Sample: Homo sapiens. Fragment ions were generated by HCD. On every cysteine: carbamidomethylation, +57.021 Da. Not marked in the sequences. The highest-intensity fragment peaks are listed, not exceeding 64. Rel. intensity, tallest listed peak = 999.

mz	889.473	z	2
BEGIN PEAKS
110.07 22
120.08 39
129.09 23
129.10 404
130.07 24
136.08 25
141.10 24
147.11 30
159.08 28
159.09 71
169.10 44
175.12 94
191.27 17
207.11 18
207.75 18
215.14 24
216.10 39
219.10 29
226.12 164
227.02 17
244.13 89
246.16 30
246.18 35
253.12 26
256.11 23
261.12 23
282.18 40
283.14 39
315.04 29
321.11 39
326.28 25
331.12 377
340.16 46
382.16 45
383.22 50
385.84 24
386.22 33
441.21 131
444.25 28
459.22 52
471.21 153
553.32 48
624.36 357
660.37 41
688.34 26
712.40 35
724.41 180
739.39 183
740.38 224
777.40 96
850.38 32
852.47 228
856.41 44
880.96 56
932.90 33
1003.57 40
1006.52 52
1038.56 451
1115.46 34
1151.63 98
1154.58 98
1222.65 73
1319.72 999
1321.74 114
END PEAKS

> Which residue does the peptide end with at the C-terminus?
That is arginine (R).

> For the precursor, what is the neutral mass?
A neutral mass of 1776.931 Da follows from (m/z − 1.00728) × 2.

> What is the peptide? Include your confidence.
- TGGDKPAIWLDAGIHAR - 0.99

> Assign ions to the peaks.
immonium H (110.07); int PA-CO (141.10); b_2 (159.08); immonium W (159.09); int PA (169.10); y_1 (175.12); b_3 (216.10); int DK (244.13); y_2 (246.16); int PAI (282.18); b_4 (331.12); y_3 (383.22); b_5-H2O (441.21); b_5 (459.22); y_5 (553.32); y_6 (624.36); y_12++ (660.37); y_13++ (724.41); y_7 (739.39); y_8 (852.47); precursor-NH3++ (880.96); y_9 (1038.56); y_10 (1151.63); b_11 (1154.58); y_12 (1319.72)

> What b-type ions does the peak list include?
b2, b3, b4, b5 and b11.